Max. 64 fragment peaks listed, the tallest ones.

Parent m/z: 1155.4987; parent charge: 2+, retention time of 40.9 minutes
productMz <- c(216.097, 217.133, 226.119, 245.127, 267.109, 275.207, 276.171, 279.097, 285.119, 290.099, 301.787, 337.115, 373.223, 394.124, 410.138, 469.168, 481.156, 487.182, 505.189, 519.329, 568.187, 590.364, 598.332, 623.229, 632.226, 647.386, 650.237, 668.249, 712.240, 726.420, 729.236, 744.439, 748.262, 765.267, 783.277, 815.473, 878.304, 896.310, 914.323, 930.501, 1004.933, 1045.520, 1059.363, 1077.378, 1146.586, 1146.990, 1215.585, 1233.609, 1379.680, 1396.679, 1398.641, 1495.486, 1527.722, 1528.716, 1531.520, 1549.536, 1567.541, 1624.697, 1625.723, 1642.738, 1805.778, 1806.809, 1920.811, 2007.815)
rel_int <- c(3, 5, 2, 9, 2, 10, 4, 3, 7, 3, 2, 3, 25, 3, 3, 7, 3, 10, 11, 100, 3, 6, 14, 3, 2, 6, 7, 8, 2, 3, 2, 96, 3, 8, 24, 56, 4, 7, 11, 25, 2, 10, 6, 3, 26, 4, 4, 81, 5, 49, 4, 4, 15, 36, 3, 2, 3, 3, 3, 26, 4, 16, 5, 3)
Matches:
  AGSSSDYDMYSTDDAPGAPFKK (prob. 99%)
PTMs: none
Monoisotopic mass: 2308.9794 Da
Error: +1.5 ppm
Matched intensity: 86%
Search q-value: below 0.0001
Measured neutral mass: 2308.983 Da
Stretches of unproven order: A1-S3, P19-F20
Matched peaks:
216.097 b3
217.133 internal PF-CO
226.119 internal APG
245.127 internal PF
275.207 y2
276.171 internal FK
279.097 internal DY
285.119 b4-H2O
290.099 internal SSD
373.223 internal PFK
394.124 internal DYD
410.138 internal YDM
481.156 internal SDYD
487.182 b6-H2O
505.189 b6
519.329 y4
590.364 y5
598.332 internal PGAPFK
647.386 y6
650.237 b7-H2O
668.249 b7
744.439 y7
765.267 b8-H2O
783.277 b8
815.473 y8
896.310 b9-H2O
914.323 b9
930.501 y9
1045.520 y10
1059.363 b10-H2O
1077.378 b10
1146.586 y11
1146.990 p-NH3²⁺
1215.585 y12-H2O
1233.609 y12
1396.679 y13
1527.722 y14
1625.723 y15-NH3
1642.738 y15
1805.778 y16
1920.811 y17

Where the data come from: The origin of the sample is Sordaria macrospora. Recorded for this sample: strain: R19027 (wild type); genotype: wild type; genome: PRJNA391581; material: mycelium; time: 7 days; medium: BMM liquid medium; method: trypsin digestion, pH 8. Enzymatic digestion was performed using trypsin.